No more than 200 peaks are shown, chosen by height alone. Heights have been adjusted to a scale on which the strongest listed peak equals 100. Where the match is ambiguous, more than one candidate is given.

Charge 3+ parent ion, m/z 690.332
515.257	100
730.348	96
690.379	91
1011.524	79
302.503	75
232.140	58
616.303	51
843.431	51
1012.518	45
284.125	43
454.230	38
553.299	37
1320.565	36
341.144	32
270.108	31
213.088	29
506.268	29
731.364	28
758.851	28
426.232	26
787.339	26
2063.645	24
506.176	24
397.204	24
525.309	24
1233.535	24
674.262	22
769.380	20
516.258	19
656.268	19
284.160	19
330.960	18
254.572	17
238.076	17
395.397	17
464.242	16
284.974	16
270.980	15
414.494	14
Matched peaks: 213.09 (internal-PD), 232.14 (y2), 270.11 (internal-GPD), 284.13 (internal-PDA), 284.16 (internal-PVS), 341.14 (internal-GPDA), 426.23 (internal-LNTP), 506.18 (internal-PVSC[+119.0041]), 506.27 (y10++), 515.26 (y5), 516.26 (y5 13C), 553.30 (b6), 616.30 (y6), 674.26 (internal-PVSC[+119.0041]PA), 730.35 (y7), 758.85 (y14++), 843.43 (y8), 1011.52 (y10), 1233.54 (y11), 1320.57 (y12)
Rank 1: VGPDALPVSC[+119.0041]PALNTPADGR [low]
Measured neutral mass: 2067.974 Da

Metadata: Species: Homo sapiens. Sample conditions: method: label-free LC-MS/MS, Q Exactive HF-X. The digesting enzyme was trypsin. Note that fragmentation was by HCD.